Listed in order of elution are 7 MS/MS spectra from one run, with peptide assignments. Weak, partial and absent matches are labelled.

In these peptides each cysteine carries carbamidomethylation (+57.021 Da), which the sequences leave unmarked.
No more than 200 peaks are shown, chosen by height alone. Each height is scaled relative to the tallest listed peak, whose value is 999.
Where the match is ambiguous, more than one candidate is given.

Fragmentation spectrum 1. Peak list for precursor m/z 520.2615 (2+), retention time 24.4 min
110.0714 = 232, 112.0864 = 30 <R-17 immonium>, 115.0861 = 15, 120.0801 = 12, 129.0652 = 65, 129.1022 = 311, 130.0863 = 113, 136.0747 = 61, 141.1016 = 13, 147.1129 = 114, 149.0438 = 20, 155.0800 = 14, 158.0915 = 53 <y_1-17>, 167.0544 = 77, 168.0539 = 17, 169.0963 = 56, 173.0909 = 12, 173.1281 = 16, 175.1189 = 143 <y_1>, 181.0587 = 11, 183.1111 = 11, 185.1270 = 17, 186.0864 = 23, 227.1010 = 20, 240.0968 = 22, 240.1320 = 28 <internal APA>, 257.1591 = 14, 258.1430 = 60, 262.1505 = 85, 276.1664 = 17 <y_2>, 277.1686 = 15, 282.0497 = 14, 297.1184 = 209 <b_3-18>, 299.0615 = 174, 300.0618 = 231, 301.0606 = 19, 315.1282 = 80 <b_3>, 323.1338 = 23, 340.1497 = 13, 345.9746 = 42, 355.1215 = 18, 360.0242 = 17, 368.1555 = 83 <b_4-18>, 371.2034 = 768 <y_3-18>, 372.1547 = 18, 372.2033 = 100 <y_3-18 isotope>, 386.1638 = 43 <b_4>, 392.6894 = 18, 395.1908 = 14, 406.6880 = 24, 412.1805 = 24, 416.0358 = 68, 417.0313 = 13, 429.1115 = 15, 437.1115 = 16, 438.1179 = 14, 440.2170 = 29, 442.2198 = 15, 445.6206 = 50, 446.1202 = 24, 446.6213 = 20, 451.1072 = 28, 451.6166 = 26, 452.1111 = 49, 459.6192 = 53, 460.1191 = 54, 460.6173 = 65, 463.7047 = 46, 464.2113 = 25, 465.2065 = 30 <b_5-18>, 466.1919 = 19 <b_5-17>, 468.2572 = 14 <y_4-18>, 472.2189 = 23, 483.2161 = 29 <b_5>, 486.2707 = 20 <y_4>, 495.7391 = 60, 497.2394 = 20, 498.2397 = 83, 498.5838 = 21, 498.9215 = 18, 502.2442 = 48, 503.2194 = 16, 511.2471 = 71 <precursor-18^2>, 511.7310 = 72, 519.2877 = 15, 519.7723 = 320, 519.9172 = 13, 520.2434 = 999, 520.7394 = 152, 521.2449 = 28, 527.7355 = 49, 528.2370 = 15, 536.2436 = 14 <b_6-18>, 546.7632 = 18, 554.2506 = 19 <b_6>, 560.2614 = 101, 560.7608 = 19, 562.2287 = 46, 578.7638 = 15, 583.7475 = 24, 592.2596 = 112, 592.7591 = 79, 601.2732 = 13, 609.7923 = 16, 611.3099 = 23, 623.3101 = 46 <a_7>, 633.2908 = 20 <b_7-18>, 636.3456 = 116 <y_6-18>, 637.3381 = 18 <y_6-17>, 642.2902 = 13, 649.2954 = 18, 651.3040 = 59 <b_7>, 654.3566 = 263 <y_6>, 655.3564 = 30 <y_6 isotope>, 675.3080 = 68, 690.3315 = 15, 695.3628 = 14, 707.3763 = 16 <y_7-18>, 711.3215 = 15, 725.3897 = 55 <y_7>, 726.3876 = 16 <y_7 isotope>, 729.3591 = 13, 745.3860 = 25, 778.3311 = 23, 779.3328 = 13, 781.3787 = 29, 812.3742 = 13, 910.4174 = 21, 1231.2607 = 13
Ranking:
1) EGQAPAPP[+15.9949]TR: tentative
2) EGQAPAP[+15.9949]PTR: speculative
Neutral mass: 1038.508 Da

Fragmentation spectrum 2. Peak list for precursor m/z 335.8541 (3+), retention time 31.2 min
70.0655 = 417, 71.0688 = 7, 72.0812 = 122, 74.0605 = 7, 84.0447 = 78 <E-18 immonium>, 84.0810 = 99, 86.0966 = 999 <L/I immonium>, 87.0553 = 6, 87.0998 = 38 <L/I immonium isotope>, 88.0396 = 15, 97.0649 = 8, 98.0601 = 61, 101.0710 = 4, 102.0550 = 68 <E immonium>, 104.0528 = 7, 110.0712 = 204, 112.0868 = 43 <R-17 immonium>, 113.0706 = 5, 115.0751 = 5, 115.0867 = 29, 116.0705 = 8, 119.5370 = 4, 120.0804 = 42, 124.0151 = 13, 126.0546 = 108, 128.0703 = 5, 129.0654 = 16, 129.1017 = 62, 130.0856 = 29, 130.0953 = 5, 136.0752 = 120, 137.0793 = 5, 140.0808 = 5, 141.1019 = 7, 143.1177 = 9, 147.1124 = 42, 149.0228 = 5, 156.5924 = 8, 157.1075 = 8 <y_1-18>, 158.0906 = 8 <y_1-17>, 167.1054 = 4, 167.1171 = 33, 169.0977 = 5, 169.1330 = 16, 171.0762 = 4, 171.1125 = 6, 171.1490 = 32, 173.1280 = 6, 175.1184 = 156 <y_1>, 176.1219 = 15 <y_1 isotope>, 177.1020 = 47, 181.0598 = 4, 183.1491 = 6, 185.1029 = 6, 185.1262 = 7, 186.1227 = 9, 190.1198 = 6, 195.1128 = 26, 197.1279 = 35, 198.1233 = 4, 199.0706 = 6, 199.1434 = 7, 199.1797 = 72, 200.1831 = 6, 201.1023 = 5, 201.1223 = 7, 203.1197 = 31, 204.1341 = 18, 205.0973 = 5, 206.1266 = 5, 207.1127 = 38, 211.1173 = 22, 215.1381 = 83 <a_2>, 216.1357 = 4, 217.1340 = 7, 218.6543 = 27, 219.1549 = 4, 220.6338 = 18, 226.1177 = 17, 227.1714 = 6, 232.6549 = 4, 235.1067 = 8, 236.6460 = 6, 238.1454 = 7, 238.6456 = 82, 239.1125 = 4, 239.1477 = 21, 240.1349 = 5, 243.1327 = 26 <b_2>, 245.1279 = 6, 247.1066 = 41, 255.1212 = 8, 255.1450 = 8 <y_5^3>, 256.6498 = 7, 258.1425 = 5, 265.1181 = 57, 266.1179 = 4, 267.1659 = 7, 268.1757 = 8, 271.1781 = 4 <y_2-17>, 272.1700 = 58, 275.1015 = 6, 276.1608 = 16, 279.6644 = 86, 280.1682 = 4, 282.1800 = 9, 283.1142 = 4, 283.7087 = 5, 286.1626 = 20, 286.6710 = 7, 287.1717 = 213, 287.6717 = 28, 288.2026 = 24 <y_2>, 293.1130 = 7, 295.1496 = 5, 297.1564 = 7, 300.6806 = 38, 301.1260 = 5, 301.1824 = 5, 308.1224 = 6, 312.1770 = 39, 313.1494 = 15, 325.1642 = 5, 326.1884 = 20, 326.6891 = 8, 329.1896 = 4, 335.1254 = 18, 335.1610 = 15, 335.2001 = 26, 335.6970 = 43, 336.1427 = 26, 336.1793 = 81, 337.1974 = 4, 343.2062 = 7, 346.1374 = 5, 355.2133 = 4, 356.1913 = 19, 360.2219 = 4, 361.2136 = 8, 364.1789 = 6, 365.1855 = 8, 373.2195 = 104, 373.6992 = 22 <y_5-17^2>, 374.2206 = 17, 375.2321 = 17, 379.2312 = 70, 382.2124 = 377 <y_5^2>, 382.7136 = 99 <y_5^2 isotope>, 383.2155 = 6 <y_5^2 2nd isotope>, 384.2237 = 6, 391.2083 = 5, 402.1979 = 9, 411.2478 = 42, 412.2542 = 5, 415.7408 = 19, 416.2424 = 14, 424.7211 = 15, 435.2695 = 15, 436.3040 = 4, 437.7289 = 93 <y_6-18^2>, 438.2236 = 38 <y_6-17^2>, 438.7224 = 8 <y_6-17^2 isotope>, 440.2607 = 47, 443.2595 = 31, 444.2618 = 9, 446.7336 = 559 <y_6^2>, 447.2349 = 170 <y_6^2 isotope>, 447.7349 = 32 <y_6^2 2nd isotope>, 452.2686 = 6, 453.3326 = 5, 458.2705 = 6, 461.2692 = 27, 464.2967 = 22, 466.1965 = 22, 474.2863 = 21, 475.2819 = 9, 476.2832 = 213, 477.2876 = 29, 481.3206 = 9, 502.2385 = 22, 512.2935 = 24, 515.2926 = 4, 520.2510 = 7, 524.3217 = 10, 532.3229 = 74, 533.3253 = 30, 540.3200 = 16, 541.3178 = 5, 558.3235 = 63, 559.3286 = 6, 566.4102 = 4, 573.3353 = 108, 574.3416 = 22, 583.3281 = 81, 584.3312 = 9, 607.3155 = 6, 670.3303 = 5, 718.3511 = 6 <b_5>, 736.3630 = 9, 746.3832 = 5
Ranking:
1) LEW[+3.9949]ERLR: fair
2) IEYARPTR: speculative
Neutral mass: 1004.540 Da

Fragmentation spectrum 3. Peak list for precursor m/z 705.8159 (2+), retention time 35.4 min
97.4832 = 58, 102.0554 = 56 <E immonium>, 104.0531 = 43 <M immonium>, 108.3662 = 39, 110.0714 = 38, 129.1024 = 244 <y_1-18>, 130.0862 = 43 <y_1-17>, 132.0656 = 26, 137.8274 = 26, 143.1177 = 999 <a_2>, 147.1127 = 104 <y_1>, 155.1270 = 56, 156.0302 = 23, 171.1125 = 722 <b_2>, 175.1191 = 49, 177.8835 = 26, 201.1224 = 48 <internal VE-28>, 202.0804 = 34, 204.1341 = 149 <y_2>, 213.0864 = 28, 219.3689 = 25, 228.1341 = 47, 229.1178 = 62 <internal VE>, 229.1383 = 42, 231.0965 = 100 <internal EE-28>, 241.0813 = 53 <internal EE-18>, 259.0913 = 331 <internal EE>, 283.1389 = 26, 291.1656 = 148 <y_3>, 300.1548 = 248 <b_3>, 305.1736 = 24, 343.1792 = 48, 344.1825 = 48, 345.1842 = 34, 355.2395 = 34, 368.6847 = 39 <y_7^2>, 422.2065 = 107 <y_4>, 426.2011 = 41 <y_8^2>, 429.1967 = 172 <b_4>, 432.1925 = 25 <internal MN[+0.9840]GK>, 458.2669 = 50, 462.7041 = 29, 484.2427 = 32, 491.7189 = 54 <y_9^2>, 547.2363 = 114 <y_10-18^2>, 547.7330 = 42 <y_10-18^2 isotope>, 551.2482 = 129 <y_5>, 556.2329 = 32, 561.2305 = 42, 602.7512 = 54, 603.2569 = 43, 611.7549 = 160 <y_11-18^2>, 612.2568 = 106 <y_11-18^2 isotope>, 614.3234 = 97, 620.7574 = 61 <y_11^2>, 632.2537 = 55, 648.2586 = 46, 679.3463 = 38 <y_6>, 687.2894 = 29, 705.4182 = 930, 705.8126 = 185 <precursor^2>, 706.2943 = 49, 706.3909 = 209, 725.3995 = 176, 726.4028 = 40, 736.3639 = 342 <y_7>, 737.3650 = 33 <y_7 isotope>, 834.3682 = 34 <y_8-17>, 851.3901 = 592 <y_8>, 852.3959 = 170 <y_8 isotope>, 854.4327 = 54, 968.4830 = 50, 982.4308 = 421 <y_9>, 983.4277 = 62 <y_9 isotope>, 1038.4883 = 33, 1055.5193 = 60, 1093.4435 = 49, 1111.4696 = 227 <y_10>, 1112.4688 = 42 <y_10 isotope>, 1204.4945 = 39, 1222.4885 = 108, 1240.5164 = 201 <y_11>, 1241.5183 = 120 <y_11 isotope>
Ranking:
1) AVEEMN[+0.9840]GKEMSGK: firm
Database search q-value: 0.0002
Neutral mass: 1409.617 Da

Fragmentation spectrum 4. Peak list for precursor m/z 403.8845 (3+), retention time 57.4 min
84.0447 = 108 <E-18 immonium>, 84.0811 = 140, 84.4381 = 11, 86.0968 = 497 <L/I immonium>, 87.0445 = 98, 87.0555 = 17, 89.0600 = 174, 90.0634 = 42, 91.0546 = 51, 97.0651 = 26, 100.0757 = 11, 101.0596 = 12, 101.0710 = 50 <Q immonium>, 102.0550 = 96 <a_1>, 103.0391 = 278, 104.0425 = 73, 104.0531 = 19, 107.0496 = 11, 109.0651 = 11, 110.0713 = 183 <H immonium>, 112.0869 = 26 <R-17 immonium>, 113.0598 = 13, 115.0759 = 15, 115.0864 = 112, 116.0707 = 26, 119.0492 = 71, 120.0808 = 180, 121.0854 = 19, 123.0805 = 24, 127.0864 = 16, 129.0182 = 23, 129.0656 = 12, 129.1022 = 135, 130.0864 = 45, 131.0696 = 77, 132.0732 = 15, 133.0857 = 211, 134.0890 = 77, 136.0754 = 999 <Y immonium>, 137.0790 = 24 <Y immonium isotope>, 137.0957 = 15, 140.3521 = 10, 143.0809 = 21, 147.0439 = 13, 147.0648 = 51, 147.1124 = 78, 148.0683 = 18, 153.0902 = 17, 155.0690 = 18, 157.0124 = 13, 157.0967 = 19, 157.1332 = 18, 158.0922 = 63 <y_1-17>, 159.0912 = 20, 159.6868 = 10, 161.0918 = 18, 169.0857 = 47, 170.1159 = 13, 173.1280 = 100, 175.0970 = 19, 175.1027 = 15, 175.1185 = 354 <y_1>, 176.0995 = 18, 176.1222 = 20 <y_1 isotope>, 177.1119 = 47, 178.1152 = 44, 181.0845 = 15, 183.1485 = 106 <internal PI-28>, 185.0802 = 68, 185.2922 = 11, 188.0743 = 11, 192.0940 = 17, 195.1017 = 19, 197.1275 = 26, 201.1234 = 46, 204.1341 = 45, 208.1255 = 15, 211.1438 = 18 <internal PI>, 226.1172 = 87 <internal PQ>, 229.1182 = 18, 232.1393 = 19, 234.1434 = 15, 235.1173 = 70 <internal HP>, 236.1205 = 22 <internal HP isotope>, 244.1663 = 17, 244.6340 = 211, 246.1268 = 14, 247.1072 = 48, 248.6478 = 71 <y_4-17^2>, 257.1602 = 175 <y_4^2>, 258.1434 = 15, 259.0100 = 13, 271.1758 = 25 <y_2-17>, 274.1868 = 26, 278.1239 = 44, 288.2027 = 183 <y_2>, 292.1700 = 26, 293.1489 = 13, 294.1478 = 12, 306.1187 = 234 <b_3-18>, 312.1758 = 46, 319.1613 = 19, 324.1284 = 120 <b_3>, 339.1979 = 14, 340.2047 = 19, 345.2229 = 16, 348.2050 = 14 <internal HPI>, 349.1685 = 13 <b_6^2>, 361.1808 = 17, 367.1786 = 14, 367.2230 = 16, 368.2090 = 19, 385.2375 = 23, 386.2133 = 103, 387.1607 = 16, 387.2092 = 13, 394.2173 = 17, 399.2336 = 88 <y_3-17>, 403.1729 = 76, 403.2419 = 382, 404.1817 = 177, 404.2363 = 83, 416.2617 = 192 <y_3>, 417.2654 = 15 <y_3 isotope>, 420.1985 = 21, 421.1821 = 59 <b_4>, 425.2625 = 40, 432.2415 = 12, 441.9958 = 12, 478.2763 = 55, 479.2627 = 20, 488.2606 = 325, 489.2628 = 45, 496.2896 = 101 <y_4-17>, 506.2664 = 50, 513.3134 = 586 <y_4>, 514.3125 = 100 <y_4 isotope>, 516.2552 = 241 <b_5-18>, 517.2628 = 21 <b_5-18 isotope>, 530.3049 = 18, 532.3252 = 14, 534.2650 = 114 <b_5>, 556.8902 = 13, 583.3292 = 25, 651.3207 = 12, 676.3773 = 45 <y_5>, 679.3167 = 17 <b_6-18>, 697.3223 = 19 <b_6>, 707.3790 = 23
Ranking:
1) EGHPIYPQLR: firm
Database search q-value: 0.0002
Neutral mass: 1208.632 Da

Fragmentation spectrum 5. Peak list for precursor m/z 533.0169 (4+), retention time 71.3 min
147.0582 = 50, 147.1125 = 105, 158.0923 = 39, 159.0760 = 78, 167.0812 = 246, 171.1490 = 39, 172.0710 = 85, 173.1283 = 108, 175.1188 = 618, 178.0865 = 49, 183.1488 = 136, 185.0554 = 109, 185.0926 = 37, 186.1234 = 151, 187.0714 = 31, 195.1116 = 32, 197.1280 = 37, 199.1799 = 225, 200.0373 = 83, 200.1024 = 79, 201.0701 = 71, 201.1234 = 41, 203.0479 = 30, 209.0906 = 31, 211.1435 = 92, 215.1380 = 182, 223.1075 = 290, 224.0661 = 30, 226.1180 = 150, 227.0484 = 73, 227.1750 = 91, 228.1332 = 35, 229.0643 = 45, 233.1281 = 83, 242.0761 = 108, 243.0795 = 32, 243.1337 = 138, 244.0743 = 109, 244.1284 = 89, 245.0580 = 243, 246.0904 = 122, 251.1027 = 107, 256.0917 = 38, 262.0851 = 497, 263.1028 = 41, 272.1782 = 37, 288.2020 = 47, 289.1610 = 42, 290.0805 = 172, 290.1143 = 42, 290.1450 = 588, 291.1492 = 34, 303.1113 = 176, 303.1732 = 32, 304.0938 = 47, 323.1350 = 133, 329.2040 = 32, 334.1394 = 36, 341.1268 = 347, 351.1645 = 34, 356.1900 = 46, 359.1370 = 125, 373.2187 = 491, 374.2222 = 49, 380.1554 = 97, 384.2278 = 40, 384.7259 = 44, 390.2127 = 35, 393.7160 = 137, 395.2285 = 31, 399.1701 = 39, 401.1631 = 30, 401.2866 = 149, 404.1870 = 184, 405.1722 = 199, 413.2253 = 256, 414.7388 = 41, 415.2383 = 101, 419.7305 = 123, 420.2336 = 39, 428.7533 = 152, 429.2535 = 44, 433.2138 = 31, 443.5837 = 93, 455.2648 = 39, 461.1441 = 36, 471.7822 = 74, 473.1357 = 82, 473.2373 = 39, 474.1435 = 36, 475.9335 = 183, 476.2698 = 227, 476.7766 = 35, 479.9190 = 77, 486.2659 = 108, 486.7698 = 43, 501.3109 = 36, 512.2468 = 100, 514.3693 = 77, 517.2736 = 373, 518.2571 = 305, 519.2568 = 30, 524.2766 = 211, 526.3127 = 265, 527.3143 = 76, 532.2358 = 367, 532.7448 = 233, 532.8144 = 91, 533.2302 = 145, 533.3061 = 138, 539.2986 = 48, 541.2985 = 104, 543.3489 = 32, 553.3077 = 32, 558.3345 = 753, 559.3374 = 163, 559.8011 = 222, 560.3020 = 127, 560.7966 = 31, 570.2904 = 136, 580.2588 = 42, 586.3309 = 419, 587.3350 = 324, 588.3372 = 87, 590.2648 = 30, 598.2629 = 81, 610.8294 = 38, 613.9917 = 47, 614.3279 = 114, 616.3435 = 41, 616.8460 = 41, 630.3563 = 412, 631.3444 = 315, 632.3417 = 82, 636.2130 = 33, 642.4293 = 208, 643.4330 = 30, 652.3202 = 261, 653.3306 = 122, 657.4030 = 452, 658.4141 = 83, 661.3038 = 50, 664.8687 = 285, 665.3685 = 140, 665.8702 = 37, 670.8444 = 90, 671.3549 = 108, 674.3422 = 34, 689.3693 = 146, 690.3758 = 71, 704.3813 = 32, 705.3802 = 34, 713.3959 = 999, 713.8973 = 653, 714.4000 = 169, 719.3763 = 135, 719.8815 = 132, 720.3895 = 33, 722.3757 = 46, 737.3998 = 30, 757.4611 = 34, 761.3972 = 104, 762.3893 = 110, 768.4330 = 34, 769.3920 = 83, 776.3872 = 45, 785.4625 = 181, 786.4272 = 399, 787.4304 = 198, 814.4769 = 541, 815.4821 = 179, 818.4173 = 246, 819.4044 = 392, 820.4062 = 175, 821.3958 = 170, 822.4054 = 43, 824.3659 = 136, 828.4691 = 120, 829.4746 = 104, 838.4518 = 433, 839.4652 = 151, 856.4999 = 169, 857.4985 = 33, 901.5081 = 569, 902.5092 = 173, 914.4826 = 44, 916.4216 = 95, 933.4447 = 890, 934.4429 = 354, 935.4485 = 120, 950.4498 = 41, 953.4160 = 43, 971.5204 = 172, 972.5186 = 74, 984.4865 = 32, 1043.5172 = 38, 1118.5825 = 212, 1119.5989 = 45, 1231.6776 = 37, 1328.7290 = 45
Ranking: unassigned
Neutral mass: 2128.038 Da

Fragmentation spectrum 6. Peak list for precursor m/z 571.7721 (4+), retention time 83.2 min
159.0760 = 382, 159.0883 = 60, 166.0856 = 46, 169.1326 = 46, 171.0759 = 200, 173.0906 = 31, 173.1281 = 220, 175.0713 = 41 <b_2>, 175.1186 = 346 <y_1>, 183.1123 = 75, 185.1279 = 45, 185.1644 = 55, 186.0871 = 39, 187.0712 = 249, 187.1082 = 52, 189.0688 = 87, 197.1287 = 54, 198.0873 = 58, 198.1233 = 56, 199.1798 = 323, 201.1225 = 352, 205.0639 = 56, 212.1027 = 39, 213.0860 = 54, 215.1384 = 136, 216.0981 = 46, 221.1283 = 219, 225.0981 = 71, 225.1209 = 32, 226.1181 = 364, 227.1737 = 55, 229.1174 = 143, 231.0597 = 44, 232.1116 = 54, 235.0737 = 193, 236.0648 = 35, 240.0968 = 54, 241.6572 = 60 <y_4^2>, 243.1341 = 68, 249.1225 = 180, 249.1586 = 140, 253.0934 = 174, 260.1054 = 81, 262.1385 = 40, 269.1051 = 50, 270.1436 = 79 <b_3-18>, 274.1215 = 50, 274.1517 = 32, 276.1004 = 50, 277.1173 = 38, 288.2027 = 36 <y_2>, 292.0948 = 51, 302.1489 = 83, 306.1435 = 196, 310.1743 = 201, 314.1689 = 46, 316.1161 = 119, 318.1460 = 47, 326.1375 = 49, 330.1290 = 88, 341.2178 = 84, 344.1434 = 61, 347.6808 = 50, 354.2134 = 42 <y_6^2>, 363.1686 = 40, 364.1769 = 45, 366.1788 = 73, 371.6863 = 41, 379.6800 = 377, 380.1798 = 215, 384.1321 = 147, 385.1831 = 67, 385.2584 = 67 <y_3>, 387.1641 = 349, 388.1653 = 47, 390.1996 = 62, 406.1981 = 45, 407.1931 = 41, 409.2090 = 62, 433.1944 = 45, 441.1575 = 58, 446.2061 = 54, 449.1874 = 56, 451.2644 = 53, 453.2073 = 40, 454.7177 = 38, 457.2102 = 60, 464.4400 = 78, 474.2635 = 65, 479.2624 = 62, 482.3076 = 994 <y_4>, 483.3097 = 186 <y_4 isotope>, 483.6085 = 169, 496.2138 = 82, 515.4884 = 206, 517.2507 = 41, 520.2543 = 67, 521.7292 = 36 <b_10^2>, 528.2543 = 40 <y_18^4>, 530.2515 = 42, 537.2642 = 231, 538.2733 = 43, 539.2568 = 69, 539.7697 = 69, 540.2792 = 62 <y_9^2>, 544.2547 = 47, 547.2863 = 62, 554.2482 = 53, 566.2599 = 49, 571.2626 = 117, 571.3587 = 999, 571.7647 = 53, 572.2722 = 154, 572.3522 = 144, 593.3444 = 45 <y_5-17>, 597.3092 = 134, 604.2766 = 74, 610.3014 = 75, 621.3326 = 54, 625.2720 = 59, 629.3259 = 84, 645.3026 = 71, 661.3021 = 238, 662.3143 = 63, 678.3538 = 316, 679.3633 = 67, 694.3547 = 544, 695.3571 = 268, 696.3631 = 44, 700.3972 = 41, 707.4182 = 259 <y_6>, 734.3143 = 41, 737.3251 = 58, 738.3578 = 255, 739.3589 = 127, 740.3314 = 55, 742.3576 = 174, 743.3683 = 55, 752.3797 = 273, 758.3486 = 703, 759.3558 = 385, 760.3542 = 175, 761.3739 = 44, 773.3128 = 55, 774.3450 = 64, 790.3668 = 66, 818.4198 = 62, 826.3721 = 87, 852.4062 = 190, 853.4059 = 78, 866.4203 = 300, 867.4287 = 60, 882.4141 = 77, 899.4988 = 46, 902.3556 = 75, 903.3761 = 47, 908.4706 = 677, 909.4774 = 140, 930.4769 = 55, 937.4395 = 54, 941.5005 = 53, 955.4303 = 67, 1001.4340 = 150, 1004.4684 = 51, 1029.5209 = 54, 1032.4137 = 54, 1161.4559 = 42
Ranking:
1) SSLCVN[+0.9840]GSHVYNEEPQPPLR: tentative
2) SSLCVNGSHVYN[+0.9840]EEPQPPLR: speculative
Neutral mass: 2283.059 Da

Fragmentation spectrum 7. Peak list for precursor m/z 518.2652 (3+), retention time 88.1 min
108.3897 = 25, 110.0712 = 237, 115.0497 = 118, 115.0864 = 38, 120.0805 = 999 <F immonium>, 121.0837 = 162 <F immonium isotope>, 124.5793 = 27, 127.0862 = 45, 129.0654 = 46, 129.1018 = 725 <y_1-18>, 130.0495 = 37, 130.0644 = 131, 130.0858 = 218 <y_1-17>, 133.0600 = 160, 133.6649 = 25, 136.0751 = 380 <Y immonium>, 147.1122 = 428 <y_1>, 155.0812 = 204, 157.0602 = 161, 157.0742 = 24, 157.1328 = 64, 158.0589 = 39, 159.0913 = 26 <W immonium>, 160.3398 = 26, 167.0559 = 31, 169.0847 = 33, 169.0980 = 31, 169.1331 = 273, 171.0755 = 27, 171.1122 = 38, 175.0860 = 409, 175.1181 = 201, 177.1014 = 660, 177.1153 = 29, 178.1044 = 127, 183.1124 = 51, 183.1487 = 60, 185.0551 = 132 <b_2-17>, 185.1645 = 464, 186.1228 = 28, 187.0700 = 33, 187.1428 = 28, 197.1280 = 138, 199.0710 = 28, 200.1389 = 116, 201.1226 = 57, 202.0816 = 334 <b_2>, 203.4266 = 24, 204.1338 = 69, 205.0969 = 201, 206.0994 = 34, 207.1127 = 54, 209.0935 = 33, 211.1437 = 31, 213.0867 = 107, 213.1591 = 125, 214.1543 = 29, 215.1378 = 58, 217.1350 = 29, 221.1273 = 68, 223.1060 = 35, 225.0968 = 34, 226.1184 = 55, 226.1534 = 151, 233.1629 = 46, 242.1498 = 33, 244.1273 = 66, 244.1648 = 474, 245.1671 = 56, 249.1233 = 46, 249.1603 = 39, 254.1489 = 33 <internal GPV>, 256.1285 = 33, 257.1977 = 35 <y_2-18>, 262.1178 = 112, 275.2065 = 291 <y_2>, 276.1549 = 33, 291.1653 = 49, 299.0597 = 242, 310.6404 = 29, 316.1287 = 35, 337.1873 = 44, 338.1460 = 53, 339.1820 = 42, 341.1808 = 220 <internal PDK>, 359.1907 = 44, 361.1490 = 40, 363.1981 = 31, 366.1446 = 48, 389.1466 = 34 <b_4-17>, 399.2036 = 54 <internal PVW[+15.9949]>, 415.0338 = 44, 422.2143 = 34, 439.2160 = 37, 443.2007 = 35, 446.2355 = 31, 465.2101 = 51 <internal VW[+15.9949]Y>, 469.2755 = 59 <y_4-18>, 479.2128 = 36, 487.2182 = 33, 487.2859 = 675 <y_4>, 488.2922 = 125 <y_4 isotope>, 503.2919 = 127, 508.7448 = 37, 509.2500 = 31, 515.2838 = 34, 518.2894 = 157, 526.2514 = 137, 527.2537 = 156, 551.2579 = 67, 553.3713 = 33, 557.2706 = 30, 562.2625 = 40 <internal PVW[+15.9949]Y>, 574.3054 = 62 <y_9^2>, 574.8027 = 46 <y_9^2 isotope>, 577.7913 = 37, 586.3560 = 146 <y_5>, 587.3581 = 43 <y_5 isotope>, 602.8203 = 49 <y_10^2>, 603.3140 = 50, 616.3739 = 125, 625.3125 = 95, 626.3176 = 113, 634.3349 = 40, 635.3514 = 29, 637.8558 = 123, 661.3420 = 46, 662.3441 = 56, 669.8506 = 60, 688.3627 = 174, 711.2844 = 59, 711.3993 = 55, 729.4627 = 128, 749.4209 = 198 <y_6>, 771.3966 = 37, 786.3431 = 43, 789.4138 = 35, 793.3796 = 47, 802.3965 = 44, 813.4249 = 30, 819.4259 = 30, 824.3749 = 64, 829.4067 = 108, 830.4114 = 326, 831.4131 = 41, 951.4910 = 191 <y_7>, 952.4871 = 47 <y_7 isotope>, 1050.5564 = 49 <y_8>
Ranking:
1) SNFGPVW[+15.9949]YVPDKK: good
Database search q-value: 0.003
Neutral mass: 1551.774 Da

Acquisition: Taxonomy: Mus musculus. Sample details: strain: Pkd1 flox/flox; Pax8rtTA; TetOCre; material: primary kidney cell culture; extract: anti-Anks3 immunoprecipitate, 75 kDa gel band. The peptides result from digestion with trypsin. Note that the instrument was Q Exactive Plus.